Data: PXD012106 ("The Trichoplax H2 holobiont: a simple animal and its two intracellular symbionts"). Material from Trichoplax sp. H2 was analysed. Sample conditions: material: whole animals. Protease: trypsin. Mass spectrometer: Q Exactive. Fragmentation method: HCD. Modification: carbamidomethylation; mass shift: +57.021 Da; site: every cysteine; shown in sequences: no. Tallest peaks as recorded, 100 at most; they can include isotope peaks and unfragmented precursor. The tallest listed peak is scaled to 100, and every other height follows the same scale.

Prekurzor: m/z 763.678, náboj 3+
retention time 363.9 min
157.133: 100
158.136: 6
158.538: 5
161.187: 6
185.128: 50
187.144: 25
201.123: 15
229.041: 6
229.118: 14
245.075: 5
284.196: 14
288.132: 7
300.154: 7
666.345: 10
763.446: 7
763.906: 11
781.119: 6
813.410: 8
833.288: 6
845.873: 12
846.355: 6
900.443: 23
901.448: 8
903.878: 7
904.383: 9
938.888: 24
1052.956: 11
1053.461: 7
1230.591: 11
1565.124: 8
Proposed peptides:
  AIVEADTDEDGCISFDEFKK, probability 90%
Mods: only the fixed ones
Monoisotopic mass: 2288.0155 Da
Share of listed intensity explained: 75%
Bond coverage: 8 of 19
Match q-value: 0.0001
Protein: EF-hand domain-containing protein (TRIADDRAFT_33396, B3SCR0)
Residues: 159-178
Residues the ladder does not order: A1-I2, A5-D6, T7-D10, G11-I13, D16-K20
Matched peaks: 157.133 a2, 158.136 a2 isotope, 185.128 b2, 201.123 internal-IS, 229.118 internal-VE, 245.075 internal-DE, 284.196 b3, 300.154 internal-VEA, 666.345 y5, 813.410 y6, 845.873 y14^2, 900.443 y7, 901.448 y7 isotope, 938.888 y16^2, 1052.956 y18^2, 1053.461 y18^2 isotope, 1230.591 y10